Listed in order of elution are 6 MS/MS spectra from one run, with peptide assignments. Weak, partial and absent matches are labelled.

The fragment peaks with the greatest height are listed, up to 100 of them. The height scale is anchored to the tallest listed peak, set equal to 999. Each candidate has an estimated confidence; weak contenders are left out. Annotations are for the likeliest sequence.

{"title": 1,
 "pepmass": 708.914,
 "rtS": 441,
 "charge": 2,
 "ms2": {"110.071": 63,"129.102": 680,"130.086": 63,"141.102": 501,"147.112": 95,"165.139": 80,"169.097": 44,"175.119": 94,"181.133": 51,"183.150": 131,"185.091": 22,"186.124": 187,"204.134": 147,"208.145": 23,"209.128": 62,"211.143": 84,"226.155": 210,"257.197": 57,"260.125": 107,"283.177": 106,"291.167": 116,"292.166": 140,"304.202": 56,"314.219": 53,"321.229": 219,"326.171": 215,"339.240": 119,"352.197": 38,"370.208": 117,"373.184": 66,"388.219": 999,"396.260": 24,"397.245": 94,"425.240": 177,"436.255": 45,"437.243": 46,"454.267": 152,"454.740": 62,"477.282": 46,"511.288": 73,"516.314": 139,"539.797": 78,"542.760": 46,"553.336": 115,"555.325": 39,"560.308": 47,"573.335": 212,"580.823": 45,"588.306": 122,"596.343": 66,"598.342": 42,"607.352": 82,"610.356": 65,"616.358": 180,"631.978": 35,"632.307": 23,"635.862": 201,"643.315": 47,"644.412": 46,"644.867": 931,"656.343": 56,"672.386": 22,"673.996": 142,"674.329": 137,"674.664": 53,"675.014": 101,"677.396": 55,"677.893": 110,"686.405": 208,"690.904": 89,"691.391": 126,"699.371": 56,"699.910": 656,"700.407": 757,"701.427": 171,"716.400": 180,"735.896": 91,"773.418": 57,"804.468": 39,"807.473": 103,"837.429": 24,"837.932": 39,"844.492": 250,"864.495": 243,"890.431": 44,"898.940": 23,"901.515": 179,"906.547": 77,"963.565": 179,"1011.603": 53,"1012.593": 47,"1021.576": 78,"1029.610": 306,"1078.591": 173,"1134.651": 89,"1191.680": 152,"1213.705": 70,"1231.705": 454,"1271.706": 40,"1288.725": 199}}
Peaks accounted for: {"147.112": "y1 +K", "204.134": "y2 +G", "291.167": "y3 +S", "388.219": "y4 +P", "573.335": "y5 +K(cam)", "701.427": "y6 +K", "864.495": "y7 +Y", "963.565": "y8 +V", "1078.591": "y9 +D", "539.797": "y9²⁺", "1191.680": "y10 +L", "596.343": "y10²⁺", "1288.725": "y11 +P", "644.867": "y11²⁺", "226.155": "b2 +KP", "339.240": "b3 +L", "454.267": "b4 +D", "553.336": "b5 +V", "716.400": "b6 +Y", "844.492": "b7 +K", "1029.610": "b8 +K(cam)", "1213.705": "b10 +PS", "607.352": "b10²⁺", "635.862": "b11²⁺ +G", "129.102": "y1-H2O", "130.086": "y1-NH3", "186.124": "y2-H2O", "370.208": "y4-H2O", "555.325": "y5-H2O", "1271.706": "y11-NH3", "208.145": "b2-H2O", "209.128": "b2-NH3", "321.229": "b3-H2O", "436.255": "b4-H2O", "437.243": "b4-NH3", "699.371": "b6-NH3", "1011.603": "b8-H2O", "1012.593": "b8-NH3", "598.342": "b10-H2O²⁺", "699.910": "prec-H2O²⁺", "700.407": "prec-NH3²⁺", "183.150": "internal PL-CO", "185.091": "internal PS", "211.143": "internal PL", "283.177": "internal K(cam)P", "292.166": "internal YK", "314.219": "internal KK(cam)", "326.171": "internal PLD", "425.240": "internal PLDV", "477.282": "internal YKK(cam)", "588.306": "internal PLDVY"}
Best match: KPLDVYKK(cam)PSGK
Estimated confidence: 0.65
Other contenders: KPLDVYK(cam)KPSGK [0.10]; other [0.25]

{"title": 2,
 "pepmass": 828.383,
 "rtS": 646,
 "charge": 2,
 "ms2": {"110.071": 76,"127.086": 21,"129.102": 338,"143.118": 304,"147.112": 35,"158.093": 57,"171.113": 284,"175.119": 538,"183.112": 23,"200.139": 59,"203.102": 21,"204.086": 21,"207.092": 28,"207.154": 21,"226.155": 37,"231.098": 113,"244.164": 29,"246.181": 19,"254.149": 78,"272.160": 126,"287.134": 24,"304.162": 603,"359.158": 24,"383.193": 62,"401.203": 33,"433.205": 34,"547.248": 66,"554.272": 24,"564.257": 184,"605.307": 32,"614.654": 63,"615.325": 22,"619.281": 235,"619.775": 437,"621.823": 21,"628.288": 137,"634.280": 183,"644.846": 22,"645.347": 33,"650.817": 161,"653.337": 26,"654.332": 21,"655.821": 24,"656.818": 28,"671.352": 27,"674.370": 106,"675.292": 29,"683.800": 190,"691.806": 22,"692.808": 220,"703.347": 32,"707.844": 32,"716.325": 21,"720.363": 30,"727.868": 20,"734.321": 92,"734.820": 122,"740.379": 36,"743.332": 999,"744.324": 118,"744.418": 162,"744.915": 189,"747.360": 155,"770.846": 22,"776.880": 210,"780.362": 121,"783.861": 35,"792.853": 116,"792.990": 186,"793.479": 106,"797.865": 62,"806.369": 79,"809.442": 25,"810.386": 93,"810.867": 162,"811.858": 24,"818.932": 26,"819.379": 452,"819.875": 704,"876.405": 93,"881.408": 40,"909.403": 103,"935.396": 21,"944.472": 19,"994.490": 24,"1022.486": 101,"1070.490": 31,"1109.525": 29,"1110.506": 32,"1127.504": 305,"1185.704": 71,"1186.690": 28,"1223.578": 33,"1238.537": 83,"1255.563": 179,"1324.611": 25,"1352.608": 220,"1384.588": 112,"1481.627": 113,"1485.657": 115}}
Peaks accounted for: {"175.119": "y1 +R", "304.162": "y2 +E", "433.205": "y3 +E", "547.248": "y4 +N", "634.280": "y5 +S", "747.360": "y6 +L", "876.405": "y7 +E", "1070.490": "y8 +H(cam)", "1127.504": "y9 +G", "564.257": "y9²⁺", "1255.563": "y10 +Q", "628.288": "y10²⁺", "692.808": "y11²⁺ +E", "1485.657": "y12 +T", "743.332": "y12²⁺", "171.113": "b2 +AV", "272.160": "b3 +T", "401.203": "b4 +E", "780.362": "b7 +QGH(cam)", "909.403": "b8 +E", "1022.486": "b9 +L", "1109.525": "b10 +S", "1352.608": "b12 +NE", "158.093": "y1-NH3", "287.134": "y2-NH3", "1238.537": "y10-NH3", "619.281": "y10-H2O²⁺", "619.775": "y10-NH3²⁺", "683.800": "y11-H2O²⁺", "734.321": "y12-H2O²⁺", "734.820": "y12-NH3²⁺", "783.861": "y13-H2O²⁺", "254.149": "b3-H2O", "383.193": "b4-H2O", "143.118": "a2", "244.164": "a3", "881.408": "a8", "994.490": "a9", "1324.611": "a12", "819.379": "prec-H2O²⁺", "819.875": "prec-NH3²⁺", "203.102": "internal TE-CO", "231.098": "internal TE", "359.158": "internal TEQ", "110.071": "imm H"}
Best match: AVTEQGH(cam)ELSNEER
Estimated confidence: 0.90

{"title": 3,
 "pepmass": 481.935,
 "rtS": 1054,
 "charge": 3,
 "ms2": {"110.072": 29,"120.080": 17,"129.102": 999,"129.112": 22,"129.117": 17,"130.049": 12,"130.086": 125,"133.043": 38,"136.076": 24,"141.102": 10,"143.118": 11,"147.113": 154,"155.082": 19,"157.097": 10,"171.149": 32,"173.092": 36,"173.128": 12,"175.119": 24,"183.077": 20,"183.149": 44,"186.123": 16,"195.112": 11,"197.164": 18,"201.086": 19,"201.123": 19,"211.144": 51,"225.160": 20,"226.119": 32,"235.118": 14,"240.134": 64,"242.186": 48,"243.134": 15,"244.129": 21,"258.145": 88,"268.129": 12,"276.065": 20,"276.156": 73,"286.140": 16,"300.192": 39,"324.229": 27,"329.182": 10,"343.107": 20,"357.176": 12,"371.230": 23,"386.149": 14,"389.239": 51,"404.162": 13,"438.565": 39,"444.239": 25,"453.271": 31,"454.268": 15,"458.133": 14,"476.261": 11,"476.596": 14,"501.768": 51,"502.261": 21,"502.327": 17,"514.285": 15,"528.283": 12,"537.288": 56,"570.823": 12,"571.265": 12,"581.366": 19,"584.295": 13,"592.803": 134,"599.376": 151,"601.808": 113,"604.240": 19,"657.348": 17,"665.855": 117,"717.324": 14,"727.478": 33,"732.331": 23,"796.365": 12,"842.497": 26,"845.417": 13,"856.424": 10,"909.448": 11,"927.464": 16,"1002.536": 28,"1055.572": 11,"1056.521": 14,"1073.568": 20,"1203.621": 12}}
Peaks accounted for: {"147.113": "y1 +K", "276.156": "y2 +E", "389.239": "y3 +L", "1073.568": "y9", "537.288": "y9²⁺", "665.855": "y11²⁺ +EK", "444.239": "y11³⁺", "243.134": "b2 +LE", "371.230": "b3 +K", "927.464": "b8", "528.283": "b9²⁺ +K", "129.102": "y1-H2O", "130.086": "y1-NH3", "258.145": "y2-H2O", "657.348": "y11-NH3²⁺", "909.448": "b8-H2O", "476.261": "prec-NH3³⁺", "133.043": "imm C(cam)", "476.596": "prec-NH3³⁺ M+1"}
Best match: LEKLGC(cam)EPKLEK
Estimated confidence: 0.90

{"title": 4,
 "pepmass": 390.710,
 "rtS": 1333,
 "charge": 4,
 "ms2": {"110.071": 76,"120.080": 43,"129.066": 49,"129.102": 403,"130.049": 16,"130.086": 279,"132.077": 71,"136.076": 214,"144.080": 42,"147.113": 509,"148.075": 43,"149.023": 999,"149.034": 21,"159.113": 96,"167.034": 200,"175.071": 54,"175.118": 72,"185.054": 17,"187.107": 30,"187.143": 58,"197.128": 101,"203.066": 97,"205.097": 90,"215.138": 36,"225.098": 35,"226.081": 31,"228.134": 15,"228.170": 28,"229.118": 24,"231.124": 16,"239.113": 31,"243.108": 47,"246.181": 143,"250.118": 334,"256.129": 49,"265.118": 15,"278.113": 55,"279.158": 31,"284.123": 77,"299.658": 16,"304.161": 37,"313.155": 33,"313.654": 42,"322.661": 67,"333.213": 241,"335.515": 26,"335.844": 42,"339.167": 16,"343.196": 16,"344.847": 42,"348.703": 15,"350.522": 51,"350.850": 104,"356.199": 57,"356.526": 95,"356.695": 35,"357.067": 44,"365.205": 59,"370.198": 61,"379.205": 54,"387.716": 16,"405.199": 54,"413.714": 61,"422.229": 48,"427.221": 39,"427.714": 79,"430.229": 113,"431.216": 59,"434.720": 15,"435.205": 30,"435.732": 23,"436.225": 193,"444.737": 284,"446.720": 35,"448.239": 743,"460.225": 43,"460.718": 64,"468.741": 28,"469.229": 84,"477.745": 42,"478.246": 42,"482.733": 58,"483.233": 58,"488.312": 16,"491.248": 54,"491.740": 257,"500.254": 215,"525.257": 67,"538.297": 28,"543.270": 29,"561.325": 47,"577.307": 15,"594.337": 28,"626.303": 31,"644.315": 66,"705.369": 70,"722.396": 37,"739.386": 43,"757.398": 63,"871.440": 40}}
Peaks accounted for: {"147.113": "y1 +K", "246.181": "y2 +V", "333.213": "y3 +S", "448.239": "y4 +D", "561.325": "y5 +I", "278.113": "b2 +(cam)-GY", "543.270": "b4 +KH", "644.315": "b5 +T", "322.661": "b5²⁺", "757.398": "b6 +L", "379.205": "b6²⁺", "871.440": "b7 +N", "436.225": "b7²⁺", "500.254": "b8²⁺ +Q", "129.102": "y1-H2O", "130.086": "y1-NH3", "228.170": "y2-H2O", "430.229": "y4-H2O", "431.216": "y4-NH3", "525.257": "b4-H2O", "626.303": "b5-H2O", "313.654": "b5-H2O²⁺", "739.386": "b6-H2O", "370.198": "b6-H2O²⁺", "427.221": "b7-H2O²⁺", "427.714": "b7-NH3²⁺", "491.248": "b8-H2O²⁺", "491.740": "b8-NH3²⁺", "250.118": "a2", "159.113": "internal SV-CO", "175.071": "internal DS-CO", "185.054": "internal DS-H2O", "187.107": "internal SV", "187.143": "internal TL-CO", "197.128": "internal TL-H2O", "203.066": "internal DS", "215.138": "internal TL", "228.134": "internal LN", "229.118": "internal ID", "239.113": "internal HT", "243.108": "internal NQ", "110.071": "imm H", "136.076": "imm Y"}
Best match: (cam)-GYKHTLNQIDSVK
Estimated confidence: 0.65
Other contenders: GYKH(cam)TLNQIDSVK [0.05]; other [0.30]

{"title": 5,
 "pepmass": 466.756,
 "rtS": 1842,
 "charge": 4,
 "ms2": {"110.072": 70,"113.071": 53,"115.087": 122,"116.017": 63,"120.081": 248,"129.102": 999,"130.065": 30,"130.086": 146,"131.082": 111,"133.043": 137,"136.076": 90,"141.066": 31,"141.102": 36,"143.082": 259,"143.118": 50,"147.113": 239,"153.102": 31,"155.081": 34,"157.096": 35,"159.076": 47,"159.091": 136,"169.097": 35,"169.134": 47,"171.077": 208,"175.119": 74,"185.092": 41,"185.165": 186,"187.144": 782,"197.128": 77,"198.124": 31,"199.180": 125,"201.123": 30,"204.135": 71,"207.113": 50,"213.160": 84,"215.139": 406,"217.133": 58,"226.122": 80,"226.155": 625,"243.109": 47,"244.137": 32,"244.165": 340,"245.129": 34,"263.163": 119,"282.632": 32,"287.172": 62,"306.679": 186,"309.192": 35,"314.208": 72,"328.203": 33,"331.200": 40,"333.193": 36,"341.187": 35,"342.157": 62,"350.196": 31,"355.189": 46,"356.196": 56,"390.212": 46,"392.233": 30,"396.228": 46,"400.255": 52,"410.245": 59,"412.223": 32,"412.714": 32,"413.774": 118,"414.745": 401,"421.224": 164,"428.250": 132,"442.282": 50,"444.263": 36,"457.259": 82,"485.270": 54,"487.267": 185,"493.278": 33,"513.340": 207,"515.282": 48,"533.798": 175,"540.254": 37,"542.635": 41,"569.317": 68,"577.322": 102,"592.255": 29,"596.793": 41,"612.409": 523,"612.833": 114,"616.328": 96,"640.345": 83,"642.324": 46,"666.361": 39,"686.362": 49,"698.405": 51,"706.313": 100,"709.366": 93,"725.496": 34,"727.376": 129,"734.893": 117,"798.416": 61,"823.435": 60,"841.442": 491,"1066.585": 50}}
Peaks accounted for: {"147.113": "y1 +K", "244.165": "y2 +P", "331.200": "y3 +S", "428.250": "y4 +P", "515.282": "y5 +S", "616.328": "y6 +T", "841.442": "y8 +PQ", "421.224": "y8²⁺", "485.270": "y9²⁺ +K", "1066.585": "y10 +P", "533.798": "y10²⁺", "569.317": "y11²⁺ +A", "612.833": "y12²⁺ +S", "686.362": "y13²⁺ +F", "734.893": "y14²⁺ +P", "171.077": "b2 +(+26)-SG", "396.228": "b4 +PK", "493.278": "b5 +P", "640.345": "b6 +F", "727.376": "b7 +S", "798.416": "b8 +A", "129.102": "y1-H2O", "130.086": "y1-NH3", "226.155": "y2-H2O", "157.096": "y3-H2O²⁺", "823.435": "y8-H2O", "412.223": "y8-H2O²⁺", "412.714": "y8-NH3²⁺", "709.366": "b7-H2O", "355.189": "b7-H2O²⁺", "666.361": "b13-H2O²⁺", "143.082": "a2", "120.081": "imm F"}
Best match: (+26)-SGPKPFSAPKPQTSPSPK
Estimated confidence: 0.80
Other contenders: other [0.20]

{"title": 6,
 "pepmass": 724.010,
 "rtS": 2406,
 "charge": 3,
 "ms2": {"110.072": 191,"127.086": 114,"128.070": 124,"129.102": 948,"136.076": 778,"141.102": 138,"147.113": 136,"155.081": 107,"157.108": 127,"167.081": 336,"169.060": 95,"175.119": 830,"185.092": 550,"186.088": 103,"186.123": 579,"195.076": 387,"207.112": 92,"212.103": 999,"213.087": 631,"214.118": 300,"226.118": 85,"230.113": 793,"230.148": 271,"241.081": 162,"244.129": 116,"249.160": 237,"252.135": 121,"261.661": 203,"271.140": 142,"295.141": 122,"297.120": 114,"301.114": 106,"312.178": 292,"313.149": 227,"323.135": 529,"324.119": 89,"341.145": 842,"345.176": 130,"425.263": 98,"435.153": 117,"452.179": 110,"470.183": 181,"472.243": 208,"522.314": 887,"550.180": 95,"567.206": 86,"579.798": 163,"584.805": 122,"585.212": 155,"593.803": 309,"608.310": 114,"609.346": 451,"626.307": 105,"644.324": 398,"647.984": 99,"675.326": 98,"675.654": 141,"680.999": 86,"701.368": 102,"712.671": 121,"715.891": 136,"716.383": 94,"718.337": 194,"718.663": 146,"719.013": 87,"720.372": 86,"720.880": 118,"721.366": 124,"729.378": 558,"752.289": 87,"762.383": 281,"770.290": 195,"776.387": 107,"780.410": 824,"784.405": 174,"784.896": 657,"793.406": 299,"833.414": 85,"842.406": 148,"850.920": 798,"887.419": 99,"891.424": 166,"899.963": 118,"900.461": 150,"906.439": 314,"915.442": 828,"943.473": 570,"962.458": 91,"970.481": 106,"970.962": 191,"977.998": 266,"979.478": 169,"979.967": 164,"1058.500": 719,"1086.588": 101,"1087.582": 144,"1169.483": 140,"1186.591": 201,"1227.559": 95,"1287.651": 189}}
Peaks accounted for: {"175.119": "y1 +R", "312.178": "y2 +H", "425.263": "y3 +L", "522.314": "y4 +P", "261.661": "y4²⁺", "609.346": "y5 +S", "780.410": "y7 +GN", "943.473": "y8 +Y", "472.243": "y8²⁺", "1058.500": "y9 +D", "1186.591": "y10 +K", "593.803": "y10²⁺", "1287.651": "y11 +T", "644.324": "y11²⁺", "729.378": "y13²⁺ +GL", "793.406": "y14²⁺ +Q", "850.920": "y15²⁺ +D", "915.442": "y16²⁺ +E", "979.478": "y17²⁺ +Q", "213.087": "b2 +(+26)-EG", "341.145": "b3 +Q", "470.183": "b4 +E", "585.212": "b5 +D", "770.290": "b7 +QG", "157.108": "y1-H2O", "720.372": "y13-H2O²⁺", "784.405": "y14-H2O²⁺", "784.896": "y14-NH3²⁺", "842.406": "y15-NH3²⁺", "906.439": "y16-H2O²⁺", "970.962": "y17-NH3²⁺", "195.076": "b2-H2O", "323.135": "b3-H2O", "324.119": "b3-NH3", "452.179": "b4-H2O", "567.206": "b5-H2O", "752.289": "b7-H2O", "128.070": "a1", "185.092": "a2", "313.149": "a3", "718.337": "prec-NH3³⁺", "186.088": "internal GQ", "230.148": "internal TK", "244.129": "internal KD", "301.114": "internal DQG", "345.176": "internal TKD", "110.072": "imm H", "136.076": "imm Y"}
Best match: (+26)-EGQEDQGLTKDYGNSPLHR
Estimated confidence: 0.85
Other contenders: other [0.15]

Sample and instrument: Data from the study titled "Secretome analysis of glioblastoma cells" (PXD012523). Species: Homo sapiens. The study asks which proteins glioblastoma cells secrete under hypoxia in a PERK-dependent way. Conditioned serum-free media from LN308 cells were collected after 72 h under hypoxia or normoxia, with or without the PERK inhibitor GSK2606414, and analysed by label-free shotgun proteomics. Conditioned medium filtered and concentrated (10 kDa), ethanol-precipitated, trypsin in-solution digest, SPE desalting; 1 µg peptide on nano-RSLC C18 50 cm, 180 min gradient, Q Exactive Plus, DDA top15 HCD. Proteolysis was carried out with trypsin. Which fragmentation method? HCD.